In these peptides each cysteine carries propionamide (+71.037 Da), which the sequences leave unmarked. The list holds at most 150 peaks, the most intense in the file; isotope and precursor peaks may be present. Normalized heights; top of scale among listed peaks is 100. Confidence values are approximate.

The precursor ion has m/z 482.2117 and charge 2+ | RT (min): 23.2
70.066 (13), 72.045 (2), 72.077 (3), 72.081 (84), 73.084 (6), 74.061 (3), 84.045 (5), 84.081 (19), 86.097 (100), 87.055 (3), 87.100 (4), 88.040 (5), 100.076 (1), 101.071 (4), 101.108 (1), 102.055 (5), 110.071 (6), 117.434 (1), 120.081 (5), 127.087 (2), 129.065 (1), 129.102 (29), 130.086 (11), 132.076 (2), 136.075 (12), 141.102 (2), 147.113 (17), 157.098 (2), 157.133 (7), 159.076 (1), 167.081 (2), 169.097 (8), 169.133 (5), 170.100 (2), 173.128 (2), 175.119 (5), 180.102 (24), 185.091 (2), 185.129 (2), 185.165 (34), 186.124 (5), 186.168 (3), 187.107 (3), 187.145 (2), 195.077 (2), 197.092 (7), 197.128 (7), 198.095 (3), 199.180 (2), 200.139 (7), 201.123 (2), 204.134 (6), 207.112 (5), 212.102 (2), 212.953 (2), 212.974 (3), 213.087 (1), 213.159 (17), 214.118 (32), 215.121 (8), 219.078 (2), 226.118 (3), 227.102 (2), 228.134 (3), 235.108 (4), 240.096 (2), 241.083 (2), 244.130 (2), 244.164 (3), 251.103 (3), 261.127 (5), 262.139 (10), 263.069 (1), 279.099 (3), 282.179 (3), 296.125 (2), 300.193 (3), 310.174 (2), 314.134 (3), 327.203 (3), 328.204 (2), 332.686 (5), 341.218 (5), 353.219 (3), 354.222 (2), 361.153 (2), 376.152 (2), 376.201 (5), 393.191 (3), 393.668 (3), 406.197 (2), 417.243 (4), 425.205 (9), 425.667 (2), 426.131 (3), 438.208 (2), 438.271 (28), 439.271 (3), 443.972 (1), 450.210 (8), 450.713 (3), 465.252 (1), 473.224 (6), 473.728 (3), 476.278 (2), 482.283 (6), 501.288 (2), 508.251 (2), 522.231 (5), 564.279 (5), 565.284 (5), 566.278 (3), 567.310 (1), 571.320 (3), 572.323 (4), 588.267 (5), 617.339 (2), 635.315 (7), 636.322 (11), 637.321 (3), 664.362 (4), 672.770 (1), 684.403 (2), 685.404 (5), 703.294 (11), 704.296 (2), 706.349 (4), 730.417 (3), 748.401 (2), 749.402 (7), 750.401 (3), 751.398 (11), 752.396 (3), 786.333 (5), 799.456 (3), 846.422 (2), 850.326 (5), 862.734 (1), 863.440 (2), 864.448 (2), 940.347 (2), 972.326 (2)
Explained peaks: 147.113: y1 | 262.139: y2 | 425.205: y3 | 588.267: y4 | 703.294: y5 | 850.326: y6 | 425.667: y6^2 | 261.127: b2 | 376.152: b3 | 129.102: y1-H2O | 130.086: y1-NH3 | 244.130: y2-H2O | 786.333: y6-CH4SO | 393.668: y6-CH4SO^2 | 197.128: b2-CH4SO | 450.210: parent-CH4SO^2 | 426.131: internal M[Oxidation]DY | 84.081: immonium K-NH3 | 86.097: immonium L/I | 88.040: immonium D | 101.108: immonium K | 136.075: immonium Y | 87.100: immonium L/I+i | 450.713: parent-CH4SO^2+i | 704.296: y5+i
Top candidate: LM[Oxidation]DYYDK
P(correct): 99%
Molecular formula: C43H62N8O15S
Calculated mass: 962.4055 Da
Precursor mass error: +3.4 ppm
Explained intensity: 32%
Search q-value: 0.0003
Taxon: Bos taurus
Precursor neutral mass: 962.409 Da
Residues the ladder does not order: none
Probably co-isolated: VNLAM[Oxidation]NVGK [z=2] - 204.134: y2 | 214.118: b2 | 327.203: b3 | 417.243: y4 | 564.279: y5 | 635.315: y6 | 748.401: y7

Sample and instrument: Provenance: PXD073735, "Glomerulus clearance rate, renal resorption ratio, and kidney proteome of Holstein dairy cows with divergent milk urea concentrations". Taxon: Bos taurus. Recorded for this sample: strain: German Holstein; material: kidney cortex and medulla; medium: total mixed ration, 15% crude protein. Protein cleavage by trypsin. Instrument of acquisition: Q Exactive HF.